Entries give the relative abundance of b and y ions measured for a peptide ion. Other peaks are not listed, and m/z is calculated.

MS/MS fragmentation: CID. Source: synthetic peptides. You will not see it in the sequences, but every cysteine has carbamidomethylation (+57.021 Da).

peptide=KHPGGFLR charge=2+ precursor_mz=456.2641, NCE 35
175.119=1 (y1)
210.621=1 (b4++)
239.132=1 (b5++)
266.161=9 (b2)
275.161=1 (y5++)
288.203=1 (y2)
312.666=1 (b6++)
323.687=4 (y6++)
363.214=2 (b3)
369.208=1 (b7++)
392.217=100 (y7++)
420.235=1 (b4)
435.271=1 (y3)
477.257=1 (b5)
492.293=1 (y4)
549.314=3 (y5)
624.325=1 (b6)
646.367=46 (y6)
737.409=1 (b7)
783.426=5 (y7)

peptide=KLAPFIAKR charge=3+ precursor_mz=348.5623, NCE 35
152.111=1 (y2++)
157.115=2 (b3++)
175.119=5 (y1)
205.642=1 (b4++)
242.186=1 (b2)
244.171=8 (y4++)
279.176=1 (b5++)
303.214=8 (y2)
313.223=1 (b3)
317.705=2 (y5++)
366.232=60 (y6++)
371.237=10 (b7++)
374.251=30 (y3)
401.750=58 (y7++)
410.276=4 (b4)
435.284=1 (b8++)
458.292=100 (y8++)
487.335=7 (y4)
557.345=9 (b5)
634.404=1 (y5)
670.429=1 (b6)
731.456=4 (y6)
741.466=1 (b7)

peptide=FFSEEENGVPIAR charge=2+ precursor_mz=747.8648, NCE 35
246.156=2 (y2)
295.144=2 (b2)
359.240=1 (y3)
382.176=1 (b3)
456.293=100 (y4)
511.219=1 (b4)
555.361=3 (y5)
557.280=1 (y10++)
600.796=3 (y11++)
612.383=9 (y6)
640.261=3 (b5)
674.331=1 (y12++)
726.426=8 (y7)
769.304=3 (b6)
855.468=9 (y8)
883.347=3 (b7)
940.368=2 (b8)
984.511=6 (y9)
1039.437=43 (b9)
1113.553=3 (y10)
1136.490=1 (b10)
1200.585=10 (y11)
1249.573=3 (b11)
1320.611=2 (b12)
1347.654=1 (y12)

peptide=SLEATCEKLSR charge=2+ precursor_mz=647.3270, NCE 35
201.123=13 (b2)
262.151=16 (y2)
316.690=1 (y5++)
330.166=13 (b3)
375.235=24 (y3)
396.705=6 (y6++)
401.203=6 (b4)
447.229=13 (y7++)
482.748=64 (y8++)
502.251=4 (b5)
503.330=35 (y4)
516.755=1 (b9++)
547.269=100 (y9++)
560.271=1 (b10++)
603.811=15 (y10++)
632.373=27 (y5)
662.281=1 (b6)
791.324=6 (b7)
792.403=57 (y6)
893.451=67 (y7)
919.419=4 (b8)
964.488=59 (y8)
1032.503=14 (b9)
1093.531=40 (y9)
1119.535=7 (b10)
1206.615=1 (y10)

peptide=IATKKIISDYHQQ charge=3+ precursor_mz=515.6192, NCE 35
147.076=3 (y1)
185.128=9 (b2)
275.135=8 (y2)
286.176=2 (b3)
288.132=1 (y4++)
328.229=2 (b6++)
384.771=6 (b7++)
389.162=3 (y6++)
412.194=3 (y3)
414.271=2 (b4)
428.287=3 (b8++)
485.800=37 (b9++)
502.246=10 (y8++)
542.366=6 (b5)
566.293=6 (y9++)
567.332=5 (b10++)
575.257=25 (y4)
630.341=11 (y10++)
635.861=93 (b11++)
655.450=16 (b6)
680.865=97 (y11++)
690.284=20 (y5)
699.891=100 (b12++)
716.383=43 (y12++)
768.534=3 (b7)
777.316=28 (y6)
855.566=1 (b8)
890.400=5 (y7)
970.593=2 (b9)
1003.484=2 (y8)
1131.579=1 (y9)
1133.656=1 (b10)